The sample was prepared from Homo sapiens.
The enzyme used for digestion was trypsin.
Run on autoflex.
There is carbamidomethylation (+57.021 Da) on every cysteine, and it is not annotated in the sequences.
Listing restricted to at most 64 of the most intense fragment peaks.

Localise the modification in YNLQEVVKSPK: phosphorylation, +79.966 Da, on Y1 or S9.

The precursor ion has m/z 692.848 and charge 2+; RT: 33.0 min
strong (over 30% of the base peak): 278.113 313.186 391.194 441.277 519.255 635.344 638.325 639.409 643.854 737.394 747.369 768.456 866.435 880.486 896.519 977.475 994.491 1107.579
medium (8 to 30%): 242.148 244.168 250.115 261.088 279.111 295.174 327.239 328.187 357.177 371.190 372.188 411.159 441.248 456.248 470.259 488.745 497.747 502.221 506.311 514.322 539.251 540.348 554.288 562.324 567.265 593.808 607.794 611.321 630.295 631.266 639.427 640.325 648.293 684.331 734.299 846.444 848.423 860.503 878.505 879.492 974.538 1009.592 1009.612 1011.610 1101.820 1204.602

Ion(s) b2 at 278.113, y5 at 638.325 and y7 at 866.435: match for S9, no match for Y1. YNLQEVVKS(ph)PK, with S9 as the site.

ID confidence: very high
Marked peaks: {"278.113": "b2", "643.854": "parent-98(2+)", "866.435": "y7", "638.325": "y5", "768.456": "y7-98", "896.519": "y8-98", "977.475": "y8-17", "737.394": "y6", "994.491": "y8", "519.255": "b4", "391.194": "b3", "313.186": "y3-98", "1107.579": "y9", "747.369": "b6", "441.277": "y4-98", "848.423": "y7-18", "611.321": "y10(2+)", "244.168": "y2", "540.348": "y5-98", "554.288": "y9(2+)", "648.293": "b5", "411.159": "y3", "630.295": "b5-18", "562.324": "y10-98(2+)", "327.239": "internal-VVK", "1009.612": "y9-98", "250.115": "a2", "328.187": "internal-EVV", "242.148": "internal-LQ", "639.427": "y6-98", "261.088": "b2-17", "488.745": "y8-18(2+)", "846.444": "b7", "631.266": "b5-17", "470.259": "internal-LQEV", "502.221": "b4-17", "684.331": "parent-17(2+)", "539.251": "y4", "371.190": "internal-LQE", "357.177": "internal-QEV", "1204.602": "y10-17", "497.747": "y8(2+)", "974.538": "b8"}